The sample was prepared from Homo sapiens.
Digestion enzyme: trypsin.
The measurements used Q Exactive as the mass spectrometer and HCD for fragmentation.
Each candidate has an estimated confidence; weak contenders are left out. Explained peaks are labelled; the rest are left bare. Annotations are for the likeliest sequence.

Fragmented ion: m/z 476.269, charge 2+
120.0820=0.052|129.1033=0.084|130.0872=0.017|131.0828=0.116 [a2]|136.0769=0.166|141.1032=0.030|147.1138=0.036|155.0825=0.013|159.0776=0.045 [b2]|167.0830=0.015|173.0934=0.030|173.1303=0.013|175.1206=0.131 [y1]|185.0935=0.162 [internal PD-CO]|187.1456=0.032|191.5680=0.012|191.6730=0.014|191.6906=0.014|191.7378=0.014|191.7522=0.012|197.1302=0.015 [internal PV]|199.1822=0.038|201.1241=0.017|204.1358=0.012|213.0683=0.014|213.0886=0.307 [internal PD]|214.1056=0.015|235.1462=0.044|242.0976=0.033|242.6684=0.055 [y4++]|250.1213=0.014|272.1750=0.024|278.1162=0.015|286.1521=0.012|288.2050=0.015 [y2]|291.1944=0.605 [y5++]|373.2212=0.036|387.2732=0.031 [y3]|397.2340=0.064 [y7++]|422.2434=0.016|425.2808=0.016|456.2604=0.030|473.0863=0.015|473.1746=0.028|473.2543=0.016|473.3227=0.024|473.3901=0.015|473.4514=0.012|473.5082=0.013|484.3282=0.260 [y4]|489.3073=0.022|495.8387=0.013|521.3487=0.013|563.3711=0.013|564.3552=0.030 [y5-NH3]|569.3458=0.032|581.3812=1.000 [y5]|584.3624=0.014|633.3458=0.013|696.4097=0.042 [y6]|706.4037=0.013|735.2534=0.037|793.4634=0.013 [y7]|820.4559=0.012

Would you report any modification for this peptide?
No, none to report.

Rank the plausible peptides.
#1 SAPDPPVLR	very high

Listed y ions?
y1, y2, y3, y4, y5, y6 and y7.

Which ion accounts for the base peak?
m/z 581.3812 is y5: the last 5 residues (PPVLR), charge 1+.